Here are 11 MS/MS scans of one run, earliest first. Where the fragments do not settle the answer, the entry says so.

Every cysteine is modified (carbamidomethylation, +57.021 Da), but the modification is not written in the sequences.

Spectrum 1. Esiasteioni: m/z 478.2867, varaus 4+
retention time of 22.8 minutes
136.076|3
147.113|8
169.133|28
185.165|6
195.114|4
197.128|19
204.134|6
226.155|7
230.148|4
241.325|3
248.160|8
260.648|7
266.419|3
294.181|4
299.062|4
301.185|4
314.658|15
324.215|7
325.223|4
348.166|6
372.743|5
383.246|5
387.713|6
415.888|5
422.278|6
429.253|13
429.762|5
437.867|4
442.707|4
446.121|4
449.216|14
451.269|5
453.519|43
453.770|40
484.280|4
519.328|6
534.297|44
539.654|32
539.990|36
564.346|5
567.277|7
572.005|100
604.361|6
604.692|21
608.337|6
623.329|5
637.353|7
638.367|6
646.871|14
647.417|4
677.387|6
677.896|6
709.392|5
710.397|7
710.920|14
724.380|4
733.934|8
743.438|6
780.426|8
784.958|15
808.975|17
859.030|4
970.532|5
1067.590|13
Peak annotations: y1 +K = 147.113, y2 +T = 248.160, y5 +FEI = 637.353, y6++ +H = 387.713, y8 +PV = 970.532, y9 +P = 1067.590, y9++ = 534.297, y11++ +PK = 646.871, y14++ +PVK = 808.975, y14+++ = 539.654, y15+++ +P = 572.005, y16+++ +P = 604.361, y16++++ = 453.519, b2 +VP = 197.128, b3 +P = 294.181, b8++ = 422.278, b10++ +PP = 519.328, b13++ +VHF = 710.920, y2-H2O = 230.148, b6-NH3++ = 301.185, a2 = 169.133, internal PP = 195.114, internal KP = 226.155, internal PVK = 325.223, y16++++ isotope = 453.770, y14+++ isotope = 539.990
Shortlist:
1) VPPPVKPKPPVHFEITK - very strong, 99%
PTMs: none | Elemental formula: C93H148N22O21 | Intensity explained: 66%

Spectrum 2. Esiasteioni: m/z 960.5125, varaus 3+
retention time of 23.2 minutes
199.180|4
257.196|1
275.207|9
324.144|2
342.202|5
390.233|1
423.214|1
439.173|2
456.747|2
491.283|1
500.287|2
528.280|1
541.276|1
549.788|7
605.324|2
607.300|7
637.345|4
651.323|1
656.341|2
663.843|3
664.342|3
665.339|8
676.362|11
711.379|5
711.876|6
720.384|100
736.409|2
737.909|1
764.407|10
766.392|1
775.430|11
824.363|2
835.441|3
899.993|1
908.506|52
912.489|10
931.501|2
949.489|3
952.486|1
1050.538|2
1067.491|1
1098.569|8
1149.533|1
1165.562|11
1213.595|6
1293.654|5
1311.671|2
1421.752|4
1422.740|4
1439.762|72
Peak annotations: y2 +KK = 275.207, y3 +D = 390.233, y4 +T = 491.283, y5 +N = 605.324, y6 +A = 676.362, y7 +V = 775.430, y8 +H = 912.489, y8++ = 456.747, y9 +W = 1098.569, y9++ = 549.788, y10 +D = 1213.595, y10++ = 607.300, y11++ +L = 663.843, y12 +I = 1439.762, y12++ = 720.384, y2-H2O = 257.196, y9-NH3++ = 541.276, y12-H2O = 1421.752, y12-NH3 = 1422.740, y12-H2O++ = 711.379, y12-NH3++ = 711.876, internal WH = 324.144, internal ILD = 342.202, internal WHV = 423.214, internal DWH = 439.173, internal ILDW = 528.280, y11++ isotope = 664.342
Shortlist:
1) [Acetyl]-AEAGVTLISPFVGRILDWHVANTDKK - strong, 90%
PTMs: acetylation on the N-terminus | Elemental formula: C131H207N35O38 | Intensity explained: 70%

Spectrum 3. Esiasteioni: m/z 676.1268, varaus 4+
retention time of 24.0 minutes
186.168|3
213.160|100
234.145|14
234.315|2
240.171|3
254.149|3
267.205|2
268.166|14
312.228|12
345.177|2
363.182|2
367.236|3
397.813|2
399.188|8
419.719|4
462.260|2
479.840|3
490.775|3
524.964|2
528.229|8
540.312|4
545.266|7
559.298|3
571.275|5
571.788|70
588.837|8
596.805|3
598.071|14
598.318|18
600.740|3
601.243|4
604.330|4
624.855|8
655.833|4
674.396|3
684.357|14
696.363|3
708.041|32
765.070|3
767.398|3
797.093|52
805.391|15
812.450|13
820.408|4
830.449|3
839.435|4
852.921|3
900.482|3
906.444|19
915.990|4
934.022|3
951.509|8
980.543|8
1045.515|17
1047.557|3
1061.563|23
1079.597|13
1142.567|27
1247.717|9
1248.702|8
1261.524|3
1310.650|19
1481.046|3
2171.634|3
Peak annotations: y2 +SK = 234.145, y4 +VE = 462.260, y7 +TEQ = 820.408, y9 +PQ = 1045.515, y10 +P = 1142.567, y10++ = 571.788, y12 +PA = 1310.650, y12++ = 655.833, y17++ = 915.990, y20++ +PGH = 1061.563, y20+++ = 708.041, y23+++ +PGI = 797.093, y23++++ = 598.071, b2 +VL = 213.160, b3 +V = 312.228, y3-H2O = 345.177, internal VPG = 254.149, internal PGI = 268.166, internal LVPG = 367.236, internal PGIPGH = 559.298, internal PGHHAA = 571.275, y23++++ isotope = 598.318
Shortlist:
1) VLVPGIPGHHAAIKPAPPQTEQVESK as its M+1 isotope - strong, 90%
PTMs: none | Elemental formula: C122H198N34O35 | Intensity explained: 66%

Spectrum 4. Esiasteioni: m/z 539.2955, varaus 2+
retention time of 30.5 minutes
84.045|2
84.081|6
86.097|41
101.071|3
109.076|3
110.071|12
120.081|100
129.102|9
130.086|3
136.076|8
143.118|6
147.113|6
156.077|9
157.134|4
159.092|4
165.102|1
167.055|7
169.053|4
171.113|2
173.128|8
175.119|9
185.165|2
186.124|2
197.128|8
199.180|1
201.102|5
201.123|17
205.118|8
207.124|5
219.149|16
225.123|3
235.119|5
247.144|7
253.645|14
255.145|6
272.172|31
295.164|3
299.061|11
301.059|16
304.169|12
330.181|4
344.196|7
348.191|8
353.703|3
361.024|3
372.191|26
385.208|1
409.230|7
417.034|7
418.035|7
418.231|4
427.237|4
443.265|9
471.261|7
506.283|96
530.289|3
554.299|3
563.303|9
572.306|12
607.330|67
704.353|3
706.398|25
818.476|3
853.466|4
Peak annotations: y1 +R = 175.119, y2 +P = 272.172, y3 +H = 409.230, y4 +P = 506.283, y4++ = 253.645, y5 +T = 607.330, y5++ = 304.169, y6 +V = 706.398, y6++ = 353.703, y7 +F = 853.466, y7++ = 427.237, b2 +[Gln->pyro-Glu]-QL = 225.123, b3 +F = 372.191, b4 +V = 471.261, b5 +T = 572.306, y2-NH3 = 255.145, y5-H2O++ = 295.164, y7-H2O++ = 418.231, b5-H2O = 554.299, a1 = 84.045, a2 = 197.128, a3 = 344.196, a4 = 443.265, parent-H2O++ = 530.289, internal VT-CO = 173.128, internal VT = 201.123, internal PH-CO = 207.124, internal FV-CO = 219.149, internal PH = 235.119, internal FV = 247.144, internal FVT-H2O = 330.181, internal FVT = 348.191, imm(L/I) = 86.097, imm(Q) = 101.071, imm(H) = 110.071, imm(F) = 120.081
Shortlist:
1) [Gln->pyro-Glu]-QLFVTPHPR - very strong, 99%
PTMs: cyclisation to pyroglutamate on the N-terminus | Elemental formula: C51H76N14O12 | Intensity explained: 80%

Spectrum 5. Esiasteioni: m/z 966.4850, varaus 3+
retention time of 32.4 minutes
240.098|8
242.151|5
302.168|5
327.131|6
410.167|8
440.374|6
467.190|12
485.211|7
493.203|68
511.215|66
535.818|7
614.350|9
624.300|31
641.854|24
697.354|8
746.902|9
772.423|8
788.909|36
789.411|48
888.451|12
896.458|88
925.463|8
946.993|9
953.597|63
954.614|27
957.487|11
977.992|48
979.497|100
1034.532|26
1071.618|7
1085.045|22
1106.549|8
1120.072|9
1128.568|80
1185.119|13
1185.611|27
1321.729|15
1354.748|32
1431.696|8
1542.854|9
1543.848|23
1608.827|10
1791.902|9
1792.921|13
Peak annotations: y16++ = 896.458, y17++ +Y = 977.992, y18++ +L = 1034.532, y19++ +T = 1085.045, y20++ +S = 1128.568, y21++ +L = 1185.119, b2 +[Gln->pyro-Glu]-QQ = 240.098, b3 +S = 327.131, b10 = 1106.549, b17 = 1791.902, y20-NH3++ = 1120.072, b4-H2O = 410.167, b5-H2O = 511.215, b6-H2O = 624.300, b9-H2O = 925.463, internal TLS = 302.168, y21++ isotope = 1185.611
Shortlist:
1) [Gln->pyro-Glu]-QQSTTLSTLYPSTSSLLTNHQHEGRK - strong, 90%
PTMs: cyclisation to pyroglutamate on the N-terminus | Elemental formula: C123H197N37O44 | Intensity explained: 44%

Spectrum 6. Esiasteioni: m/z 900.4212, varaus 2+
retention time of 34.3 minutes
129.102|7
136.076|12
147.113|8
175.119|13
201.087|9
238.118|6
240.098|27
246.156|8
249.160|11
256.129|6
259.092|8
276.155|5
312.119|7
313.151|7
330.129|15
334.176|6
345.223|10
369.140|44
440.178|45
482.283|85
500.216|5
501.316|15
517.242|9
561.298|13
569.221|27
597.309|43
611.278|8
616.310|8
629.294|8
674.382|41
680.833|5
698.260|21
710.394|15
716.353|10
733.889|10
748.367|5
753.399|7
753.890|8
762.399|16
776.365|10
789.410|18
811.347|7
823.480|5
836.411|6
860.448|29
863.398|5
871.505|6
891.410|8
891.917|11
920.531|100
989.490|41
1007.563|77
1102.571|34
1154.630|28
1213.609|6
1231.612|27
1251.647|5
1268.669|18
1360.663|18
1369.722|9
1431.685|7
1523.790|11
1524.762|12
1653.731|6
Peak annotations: y1 +K = 147.113, y2 +E = 276.155, y4 +RE = 561.298, y5 +I = 674.382, y6 +D = 789.410, y7 +A = 860.448, y8 +E = 989.490, y9 +L = 1102.571, y10 +E = 1231.612, y10++ = 616.310, y11 +E = 1360.663, y11++ = 680.833, y12 +A = 1431.685, y12++ = 716.353, b2 +[Gln->pyro-Glu]-QQ = 240.098, b3 +E = 369.140, b4 +A = 440.178, b5 +E = 569.221, b6 +E = 698.260, b7 +L = 811.347, b14 = 1653.731, y1-H2O = 129.102, y10-H2O = 1213.609, parent-H2O++ = 891.410, internal EA = 201.087, internal EE = 259.092, internal EAE-H2O = 312.119, internal EAE = 330.129, parent-H2O++ isotope = 891.917
Shortlist:
1) [Gln->pyro-Glu]-QQEAEELEADIREEK - very strong, 99%
PTMs: cyclisation to pyroglutamate on the N-terminus | Elemental formula: C74H118N20O32 | Intensity explained: 46%

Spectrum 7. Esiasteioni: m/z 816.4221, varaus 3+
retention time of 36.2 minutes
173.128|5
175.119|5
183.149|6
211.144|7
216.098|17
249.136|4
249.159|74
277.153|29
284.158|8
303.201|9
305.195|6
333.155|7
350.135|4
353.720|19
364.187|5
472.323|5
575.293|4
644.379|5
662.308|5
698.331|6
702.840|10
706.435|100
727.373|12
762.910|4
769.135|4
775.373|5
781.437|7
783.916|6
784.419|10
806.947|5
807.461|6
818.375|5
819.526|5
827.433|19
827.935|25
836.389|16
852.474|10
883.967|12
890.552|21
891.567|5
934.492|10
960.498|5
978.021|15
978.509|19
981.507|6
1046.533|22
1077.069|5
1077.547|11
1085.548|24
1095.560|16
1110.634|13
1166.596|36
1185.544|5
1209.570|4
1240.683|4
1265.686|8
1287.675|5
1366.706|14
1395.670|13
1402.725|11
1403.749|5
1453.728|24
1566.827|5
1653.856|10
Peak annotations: y3 +GVK = 303.201, y6 +NNL = 644.379, y7 +H = 781.437, y8 +A = 852.474, y9 +E = 981.507, y10 +N = 1095.560, y11 +A = 1166.596, y13 +TV = 1366.706, y14 +S = 1453.728, y14++ = 727.373, y15 +L = 1566.827, y15++ = 783.916, y16 +S = 1653.856, y16++ = 827.433, y17++ +L = 883.967, y18++ +T = 934.492, y19++ +S = 978.021, y21++ +SQ = 1085.548, b2 +IY = 277.153, b3 +S = 364.187, y10-H2O = 1077.547, y11-NH3++ = 575.293, b6-H2O = 662.308, a2 = 249.159, internal SQ = 216.098, y15++ isotope = 784.419, y16++ isotope = 827.935
Shortlist:
1) IYSQSTLSLSTVANEAHNNLGVK as its M+1 isotope - strong, 90%
PTMs: none | Elemental formula: C105H172N30O37 | Intensity explained: 52%

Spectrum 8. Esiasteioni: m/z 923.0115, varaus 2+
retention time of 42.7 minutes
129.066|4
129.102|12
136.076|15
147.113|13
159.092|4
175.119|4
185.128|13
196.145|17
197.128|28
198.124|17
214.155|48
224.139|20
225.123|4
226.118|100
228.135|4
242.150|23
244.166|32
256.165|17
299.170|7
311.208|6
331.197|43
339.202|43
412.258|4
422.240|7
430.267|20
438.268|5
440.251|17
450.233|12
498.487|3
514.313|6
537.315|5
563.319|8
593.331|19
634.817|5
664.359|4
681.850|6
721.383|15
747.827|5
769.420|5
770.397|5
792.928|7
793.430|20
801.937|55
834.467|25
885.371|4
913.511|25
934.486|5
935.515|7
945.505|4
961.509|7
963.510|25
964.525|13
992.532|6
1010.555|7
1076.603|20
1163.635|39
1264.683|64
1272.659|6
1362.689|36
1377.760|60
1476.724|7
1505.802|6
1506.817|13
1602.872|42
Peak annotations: y1 +K = 147.113, y2 +P = 244.166, y3 +S = 331.197, y4 +V = 430.267, y5 +Y = 593.331, y6 +Q = 721.383, y7 +L = 834.467, y8 +E = 963.510, y9 +L = 1076.603, y10 +S = 1163.635, y11 +T = 1264.683, y12 +L = 1377.760, y13 +Q = 1505.802, y14 +P = 1602.872, y14++ = 801.937, b2 +QL = 242.150, b3 +P = 339.202, b9 = 1010.555, y1-H2O = 129.102, y4-H2O = 412.258, y8-H2O = 945.505, y14-H2O++ = 792.928, y14-NH3++ = 793.430, b2-H2O = 224.139, b2-NH3 = 225.123, b4-NH3 = 450.233, b5-NH3 = 563.319, b6-NH3 = 664.359, b9-H2O = 992.532, a2 = 214.155, a3 = 311.208, parent-H2O++ = 913.511, internal PQ-CO = 198.124, internal PQ = 226.118, internal PQLT = 440.251, imm(Y) = 136.076, y13 isotope = 1506.817
Shortlist:
1) QLPQLTSLELQYVSPK as its M+1 isotope - strong, 90%
PTMs: none | Elemental formula: C84H138N20O26 | Intensity explained: 79%

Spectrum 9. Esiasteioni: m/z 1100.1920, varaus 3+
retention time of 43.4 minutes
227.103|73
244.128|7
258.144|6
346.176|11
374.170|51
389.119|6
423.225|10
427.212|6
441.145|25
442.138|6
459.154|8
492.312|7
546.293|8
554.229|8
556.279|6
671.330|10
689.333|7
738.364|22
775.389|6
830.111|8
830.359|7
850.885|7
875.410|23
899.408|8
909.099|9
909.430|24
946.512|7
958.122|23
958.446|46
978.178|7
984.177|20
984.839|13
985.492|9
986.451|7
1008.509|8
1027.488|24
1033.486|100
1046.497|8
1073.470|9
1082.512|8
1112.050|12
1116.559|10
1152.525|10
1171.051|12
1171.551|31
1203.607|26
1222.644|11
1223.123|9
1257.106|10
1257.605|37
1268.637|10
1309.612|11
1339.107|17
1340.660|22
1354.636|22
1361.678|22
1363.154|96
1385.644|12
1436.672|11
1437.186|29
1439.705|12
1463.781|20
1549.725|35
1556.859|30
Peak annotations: y3 +FEK = 423.225, y6 +SLD = 738.364, y7 +H = 875.410, y9 +LQ = 1116.559, y10 +S = 1203.607, y11 +H = 1340.660, y12 +V = 1439.705, y22++ = 1257.106, y24++ +PD = 1363.154, y25++ +F = 1436.672, y27++ +PE = 1549.725, y27+++ = 1033.486, b4 = 427.212, b6 +FP = 671.330, y2-H2O = 258.144, y8-H2O = 985.492, y8-NH3 = 986.451, y13-H2O++ = 775.389, y24-NH3++ = 1354.636, b5-H2O = 556.279, internal PEF = 374.170, y25++ isotope = 1437.186
Shortlist:
1) SLPEFPDSGFHSSLTEQVHSLQHSLDFEK - strong, 90%
PTMs: none | Elemental formula: C147H216N38O49 | Intensity explained: 45%

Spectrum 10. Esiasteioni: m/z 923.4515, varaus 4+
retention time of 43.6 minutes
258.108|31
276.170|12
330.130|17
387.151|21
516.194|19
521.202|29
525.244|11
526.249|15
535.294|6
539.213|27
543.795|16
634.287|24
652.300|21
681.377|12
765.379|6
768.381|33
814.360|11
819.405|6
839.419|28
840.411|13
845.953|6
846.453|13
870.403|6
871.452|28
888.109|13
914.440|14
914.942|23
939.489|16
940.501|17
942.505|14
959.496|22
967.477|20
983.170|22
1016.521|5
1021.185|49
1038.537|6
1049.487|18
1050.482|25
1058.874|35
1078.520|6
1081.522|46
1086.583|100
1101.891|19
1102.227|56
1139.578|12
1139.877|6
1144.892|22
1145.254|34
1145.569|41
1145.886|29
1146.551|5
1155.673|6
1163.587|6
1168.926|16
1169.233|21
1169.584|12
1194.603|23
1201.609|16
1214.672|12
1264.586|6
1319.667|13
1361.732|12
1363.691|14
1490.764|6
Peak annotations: y5 = 535.294, y10 = 1086.583, y10++ = 543.795, y11 +K = 1214.672, y12 +F = 1361.732, y12++ = 681.377, y13 +E = 1490.764, y15++ +TV = 845.953, y29+++ = 1102.227, y30+++ +E = 1145.254, y31+++ +A = 1168.926, b3 +DAA = 258.108, b4 +E = 387.151, b5 +E = 516.194, b8 +LNA = 814.360, internal AEE = 330.130
Shortlist:
1) DAAEELNASSRPQ[Deamidated]TWDEVTVEFKPGLFHGVGFR - weak, 60%
2) DAAEELNASSRPQTWDEVTVEFKPGLFHGVGFR as its M+1 isotope - very weak, 15%
3) DAAEELN[Deamidated]ASSRPQTWDEVTVEFKPGLFHGVGFR - very weak, 15%

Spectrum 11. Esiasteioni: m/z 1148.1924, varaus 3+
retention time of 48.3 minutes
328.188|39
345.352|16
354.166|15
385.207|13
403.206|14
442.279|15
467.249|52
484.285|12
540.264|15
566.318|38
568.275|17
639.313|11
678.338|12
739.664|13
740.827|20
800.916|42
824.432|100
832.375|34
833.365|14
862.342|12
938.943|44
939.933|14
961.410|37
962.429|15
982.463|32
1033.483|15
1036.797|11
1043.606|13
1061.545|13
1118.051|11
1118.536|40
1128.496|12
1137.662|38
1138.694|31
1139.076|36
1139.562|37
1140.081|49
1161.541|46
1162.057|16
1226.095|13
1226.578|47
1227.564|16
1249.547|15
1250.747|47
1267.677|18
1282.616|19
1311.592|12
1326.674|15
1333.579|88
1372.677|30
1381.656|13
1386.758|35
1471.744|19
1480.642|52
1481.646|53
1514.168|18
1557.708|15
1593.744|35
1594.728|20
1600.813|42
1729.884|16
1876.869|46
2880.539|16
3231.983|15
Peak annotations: y3 +NNR = 403.206, y4 +H = 540.264, y6 +YE = 832.375, y7 +E = 961.410, y9 +WW = 1333.579, y10 +F = 1480.642, y10++ = 740.827, y11 +L = 1593.744, y14 +PSV = 1876.869, y14++ = 938.943, y15++ +S = 982.463, y18++ +GIT = 1118.051, y19++ +S = 1161.541, y20++ +E = 1226.095, y21++ +I = 1282.616, y23-NH3++ = 1381.656, y10 isotope = 1481.646
Shortlist:
1) ESISSCNTIESGITSPSVLFWWEYEHNNR - strong, 90%
PTMs: only the fixed ones | Elemental formula: C151H220N40O51S | Intensity explained: 33%

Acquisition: organism=Homo sapiens. The data were collected using HCD fragmentation.